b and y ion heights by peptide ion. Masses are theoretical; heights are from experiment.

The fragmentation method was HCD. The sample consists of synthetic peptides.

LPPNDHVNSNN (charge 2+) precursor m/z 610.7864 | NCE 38
	133.061   86 (y1)
	211.144   83 (b2)
	247.104   38 (y2)
	334.136   20 (y3)
	448.179   16 (y4)
	457.192   11 (y8²⁺)
	505.718   8 (y9²⁺)
	547.247   7 (y5)
	554.244   24 (y10²⁺)
	674.326   8 (b6)
	684.306   19 (y6)
	799.333   11 (y7)
	913.376   11 (y8)
	1010.429   100 (y9)
	1107.481   15 (y10)

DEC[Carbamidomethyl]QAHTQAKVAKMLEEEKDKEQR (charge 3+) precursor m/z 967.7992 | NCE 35
	175.119   53 (y1)
	245.077   29 (b2)
	303.178   80 (y2)
	405.107   33 (b3)
	432.220   14 (y3)
	533.166   21 (b4)
	560.315   100 (y4)
	595.786   9 (y9²⁺)
	604.203   33 (b5)
	634.788   12 (b11²⁺)
	670.307   8 (b12²⁺)
	675.342   38 (y5)
	717.848   20 (y11²⁺)
	734.354   16 (b13²⁺)
	741.262   22 (b6)
	781.896   16 (y12²⁺)
	799.874   14 (b14²⁺)
	803.437   32 (y6)
	817.414   10 (y13²⁺)
	842.310   15 (b7)
	856.416   6 (b15²⁺)
	866.949   8 (y14²⁺)
	932.480   38 (y7)
	966.515   11 (y16²⁺)
	1030.544   7 (y17²⁺)
	1041.405   24 (b9)
	1061.522   40 (y8)
	1081.068   21 (y18²⁺)
	1149.597   15 (y19²⁺)
	1169.500   11 (b10)
	1190.565   34 (y9)
	1303.649   34 (y10)
	1434.689   16 (y11)

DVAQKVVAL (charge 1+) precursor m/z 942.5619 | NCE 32
	215.103   38 (b2)
	286.140   26 (b3)
	414.198   40 (b4)
	529.371   10 (y5)
	542.293   21 (b5)
	641.362   100 (b6)
	657.429   4 (y6)
	728.466   2 (y7)
	740.430   41 (b7)
	811.467   17 (b8)

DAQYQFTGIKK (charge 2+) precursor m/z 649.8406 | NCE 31
	147.113   57 (y1)
	187.071   42 (b2)
	275.208   28 (y2)
	315.130   59 (b3)
	445.313   19 (y4)
	478.193   19 (b4)
	492.779   8 (y8²⁺)
	546.361   25 (y5)
	556.809   13 (y9²⁺)
	693.429   64 (y6)
	821.488   61 (y7)
	911.389   7 (b8)
	984.551   100 (y8)
	1112.610   13 (y9)

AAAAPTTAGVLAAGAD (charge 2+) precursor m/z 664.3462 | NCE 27
	134.045   33 (y1)
	143.081   25 (b2)
	205.082   50 (y2)
	214.119   100 (b3)
	262.103   46 (y3)
	285.156   83 (b4)
	333.140   42 (y4)
	382.208   3 (b5)
	404.178   26 (y5)
	483.256   3 (b6)
	517.262   24 (y6)
	584.304   16 (b7)
	655.341   23 (b8)
	673.352   12 (y8)
	712.362   11 (b9)
	744.389   4 (y9)
	811.431   33 (b10)
	924.515   41 (b11)
	995.552   33 (b12)
	1043.537   25 (y12)
	1066.589   15 (b13)
	1123.611   11 (b14)

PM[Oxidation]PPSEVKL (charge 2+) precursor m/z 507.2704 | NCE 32
	132.102   4 (y1)
	245.095   57 (b2)
	260.197   19 (y2)
	342.148   1 (b3)
	359.265   5 (y3)
	385.226   10 (y7²⁺)
	458.744   2 (y8²⁺)
	526.233   2 (b5)
	575.340   2 (y5)
	655.276   11 (b6)
	672.393   11 (y6)
	754.344   12 (b7)
	769.445   100 (y7)
	916.481   3 (y8)

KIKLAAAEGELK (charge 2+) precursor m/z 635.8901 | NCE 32
	147.113   30 (y1)
	242.186   46 (b2)
	260.197   39 (y2)
	313.223   4 (b6²⁺)
	370.281   14 (b3)
	389.239   4 (y3)
	446.261   25 (y4)
	483.365   11 (b4)
	506.295   5 (b10²⁺)
	515.301   63 (y10²⁺)
	554.402   9 (b5)
	571.843   9 (y11²⁺)
	575.304   16 (y5)
	625.440   5 (b6)
	646.341   25 (y6)
	696.477   5 (b7)
	717.378   39 (y7)
	788.415   100 (y8)
	825.519   7 (b8)
	882.541   4 (b9)
	901.499   95 (y9)
	1011.583   33 (b10)
	1029.594   88 (y10)
	1124.667   14 (b11)
	1142.678   26 (y11)

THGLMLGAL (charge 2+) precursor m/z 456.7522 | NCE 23
	132.102   72 (y1)
	203.139   21 (y2)
	239.114   2 (b2)
	260.160   8 (y3)
	296.135   2 (b3)
	327.176   1 (b6²⁺)
	355.686   12 (b7²⁺)
	373.245   5 (y4)
	391.205   11 (b8²⁺)
	409.219   5 (b4)
	540.260   15 (b5)
	653.344   25 (b6)
	710.365   72 (b7)
	781.403   100 (b8)

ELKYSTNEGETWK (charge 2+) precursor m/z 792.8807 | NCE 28
	147.113   21 (y1)
	243.134   9 (b2)
	333.192   21 (y2)
	371.229   15 (b3)
	434.240   18 (y3)
	534.292   32 (b4)
	620.304   21 (y5)
	621.324   6 (b5)
	671.817   94 (y11²⁺)
	719.828   3 (b12²⁺)
	728.359   29 (y12²⁺)
	749.346   9 (y6)
	863.389   12 (y7)
	964.437   24 (y8)
	965.457   6 (b8)
	1051.469   100 (y9)
	1151.521   6 (b10)
	1214.532   88 (y10)
	1252.569   3 (b11)
	1342.627   12 (y11)

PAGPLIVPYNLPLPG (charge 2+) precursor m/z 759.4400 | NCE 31
	173.092   100 (y2)
	286.176   1 (y3)
	383.229   6 (y4)
	436.255   7 (b5)
	496.313   1 (y5)
	549.340   19 (b6)
	648.408   29 (b7)
	870.472   3 (y8)
	908.524   3 (b9)
	969.540   1 (y9)
	1022.567   12 (b10)
	1135.651   14 (b11)
	1345.788   7 (b13)